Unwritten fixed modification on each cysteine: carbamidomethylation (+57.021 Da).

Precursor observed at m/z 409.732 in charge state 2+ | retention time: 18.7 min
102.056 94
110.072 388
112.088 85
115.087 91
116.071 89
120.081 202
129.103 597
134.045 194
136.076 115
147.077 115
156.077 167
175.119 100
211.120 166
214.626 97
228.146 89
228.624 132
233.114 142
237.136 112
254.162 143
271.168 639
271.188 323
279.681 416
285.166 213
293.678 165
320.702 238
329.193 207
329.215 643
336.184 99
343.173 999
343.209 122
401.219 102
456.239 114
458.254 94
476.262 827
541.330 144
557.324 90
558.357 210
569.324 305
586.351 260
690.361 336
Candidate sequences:
- KGRMIVD	high
PTMs: none
Chemical formula: C34H63N11O10S
Monoisotopic mass: 817.4480 Da
Explained intensity: 27%
Bonds covered: 4 of 6
Residues the ladder does not order: G2-M4
Marked peaks: {"112.09": "Imm-R-NH3", "134.05": "y1", "228.62": "b4-NH3^2+", "233.11": "y2", "237.14": "b4^2+", "285.17": "b5-NH3^2+", "293.68": "b5^2+", "343.21": "b6^2+", "401.22": "precursor-NH3^2+", "456.24": "b4-NH3", "458.25": "int. GRMI", "558.36": "a5", "569.32": "b5-NH3", "586.35": "b5", "690.36": "y6"}

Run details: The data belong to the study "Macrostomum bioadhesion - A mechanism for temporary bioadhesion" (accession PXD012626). The origin of the sample is Macrostomum lignano. Cleaved with Lys-N. Peptides were fragmented with HCD and the spectra were recorded on Q Exactive.